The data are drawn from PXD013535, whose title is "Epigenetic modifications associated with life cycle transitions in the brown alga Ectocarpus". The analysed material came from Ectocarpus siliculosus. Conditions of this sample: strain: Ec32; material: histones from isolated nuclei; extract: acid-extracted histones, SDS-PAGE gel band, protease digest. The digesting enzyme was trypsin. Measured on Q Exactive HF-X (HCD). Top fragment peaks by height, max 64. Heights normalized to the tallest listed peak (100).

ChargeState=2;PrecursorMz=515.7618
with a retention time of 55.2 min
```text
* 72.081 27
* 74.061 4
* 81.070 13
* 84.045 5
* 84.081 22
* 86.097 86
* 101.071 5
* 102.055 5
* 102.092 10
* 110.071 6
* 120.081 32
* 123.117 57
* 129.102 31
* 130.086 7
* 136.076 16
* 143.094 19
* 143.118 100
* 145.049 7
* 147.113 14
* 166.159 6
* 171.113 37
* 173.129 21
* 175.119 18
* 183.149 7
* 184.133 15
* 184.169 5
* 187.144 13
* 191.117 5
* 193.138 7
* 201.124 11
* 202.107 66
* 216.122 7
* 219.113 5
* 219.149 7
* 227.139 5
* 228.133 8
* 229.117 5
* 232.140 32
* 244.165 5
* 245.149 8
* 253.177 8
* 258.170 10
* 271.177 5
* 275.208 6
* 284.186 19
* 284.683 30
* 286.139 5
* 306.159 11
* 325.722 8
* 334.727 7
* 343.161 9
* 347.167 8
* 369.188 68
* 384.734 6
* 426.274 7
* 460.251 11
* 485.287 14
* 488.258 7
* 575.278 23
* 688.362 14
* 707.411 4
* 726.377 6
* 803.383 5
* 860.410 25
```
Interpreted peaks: y_1 = 175.119, y_2 = 232.140, y_3 = 347.167, y_4 = 460.251, y_5 = 575.278, y_6 = 688.362, y_7 = 803.383, y_8 = 860.410, b_2 = 171.113, b_3 = 228.133, b_4 = 343.161, a_2 = 143.118, internal LGD = 286.139, imm(L/I) = 86.097
Likeliest peptide: GLGDIDIDGR
Reliability: 99%
PTMs: none; Theoretical neutral mass: 1029.5091 Da; Precursor mass error: -0.0 ppm; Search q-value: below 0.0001; Protein match: MACPF domain-containing protein (Esi_0260_0036, D7FTW7); Taxon: Ectocarpus siliculosus; Measured neutral mass: 1029.509 Da